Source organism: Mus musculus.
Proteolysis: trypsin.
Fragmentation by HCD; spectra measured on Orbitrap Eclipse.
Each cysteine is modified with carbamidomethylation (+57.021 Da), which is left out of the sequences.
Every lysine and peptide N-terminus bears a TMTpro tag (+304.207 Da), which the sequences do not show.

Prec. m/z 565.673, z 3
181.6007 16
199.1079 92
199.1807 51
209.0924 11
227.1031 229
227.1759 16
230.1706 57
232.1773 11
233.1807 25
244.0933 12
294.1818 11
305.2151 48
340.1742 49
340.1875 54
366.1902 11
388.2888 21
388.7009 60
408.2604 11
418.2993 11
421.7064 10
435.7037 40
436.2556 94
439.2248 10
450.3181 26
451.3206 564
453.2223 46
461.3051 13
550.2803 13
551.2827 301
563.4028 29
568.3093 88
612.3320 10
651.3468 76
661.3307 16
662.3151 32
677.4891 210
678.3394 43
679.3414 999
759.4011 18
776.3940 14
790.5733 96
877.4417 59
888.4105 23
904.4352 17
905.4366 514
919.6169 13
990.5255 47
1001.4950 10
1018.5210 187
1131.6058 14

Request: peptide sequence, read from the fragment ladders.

Given a precursor m/z of 565.673 and a charge of 3+, the neutral mass equals 1693.997 Da.

y ions, from the C-terminus, starting at water plus a proton (19.018):
y1 451.3206: +432.3028 = K(+304.21)
y3 677.4891: +226.1685 = a gap consistent with L/I + L/I
y4 790.5733: +113.0842 = L/I
y5 919.6169: +129.0436 = E
Gap from the last y ion to MH+: 775.39 = a stretch that the mass alone does not identify

b series (read from the N-terminus; start 1.007, a proton):
b1 436.2556: +435.2483 = M with the terminal +304.21
b2 551.2827: +115.0271 = D
b3 679.3414: +128.0587 = Q
b4 776.3940: +97.0526 = P
b5 905.4366: +129.0426 = E
b6 1018.5210: +113.0844 = L/I
b7 1131.6058: +113.0848 = L/I
Taking water and the last b ion from MH+ leaves 545.39 = a gap (could be K(+304.21) + L/I, in either order)

Joining the ladders at b 1131.6058 and y 451.3206: 113.09 = L/I

Matched peptide: MDQPELILK. Calculated mass: 1693.993 Da. The mass differences alone cannot distinguish L from I.

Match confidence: very strong, 99%
Matched peaks:
| m/z | ion |
|---|---|
| 199.1079 | internal PE-CO |
| 199.1807 | internal LI-CO |
| 209.0924 | internal PE-H2O |
| 227.1031 | internal PE |
| 227.1759 | internal LI |
| 244.0933 | internal DQ |
| 305.2151 | intact tag |
| 340.1875 | internal PEL |
| 408.2604 | a1+ |
| 436.2556 | b1+ |
| 451.3206 | y1+ |
| 551.2827 | b2+ |
| 651.3468 | a3+ |
| 661.3307 | b3-H2O+ |
| 662.3151 | b3-NH3+ |
| 677.4891 | y3+ |
| 679.3414 | b3+ |
| 776.3940 | b4+ |
| 790.5733 | y4+ |
| 877.4417 | a5+ |
| 888.4105 | b5-NH3+ |
| 905.4366 | b5+ |
| 919.6169 | y5+ |
| 990.5255 | a6+ |
| 1001.4950 | b6-NH3+ |
| 1018.5210 | b6+ |
| 1131.6058 | b7+ |